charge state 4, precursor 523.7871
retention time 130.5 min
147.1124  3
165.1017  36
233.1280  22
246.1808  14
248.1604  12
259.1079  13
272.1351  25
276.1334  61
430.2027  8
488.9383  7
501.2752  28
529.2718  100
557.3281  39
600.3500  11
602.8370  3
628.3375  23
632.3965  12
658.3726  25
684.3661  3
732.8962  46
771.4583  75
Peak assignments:
y1+: 147.11
y2+: 248.16
y6+: 632.40
y11++: 602.84
y12++: 684.37
y13++: 732.90
y13+++: 488.94
b2+: 272.14
b4+: 430.20
b5+: 529.27
b6+: 628.34
a5+: 501.28
Match: RN[Deamidated]GTVVPYTDDKITVAITK [near certain]
Calculated monoisotopic mass: 2091.1212 Da | Mass error: -0.9 ppm | Explained intensity: 48% | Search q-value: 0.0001 | Source protein: Ribonucleoside-diphosphate reductase (nrdA, Q88NM8) | Precursor neutral mass: 2091.119 Da | Stretches of unproven order: R1-N2, G3-T4, T9-I13, T14-I17

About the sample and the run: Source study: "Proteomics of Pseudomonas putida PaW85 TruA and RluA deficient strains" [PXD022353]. In terms of species, the sample is from Pseudomonas putida KT2440. Sample details: strain: PaW85 (KT2440 isogenic); material: whole cells; genotype: rluA deletion; medium: M9 glucose + casamino acids; time: mid-log phase. Digestion was done with trypsin. Source instrument: LTQ Orbitrap XL.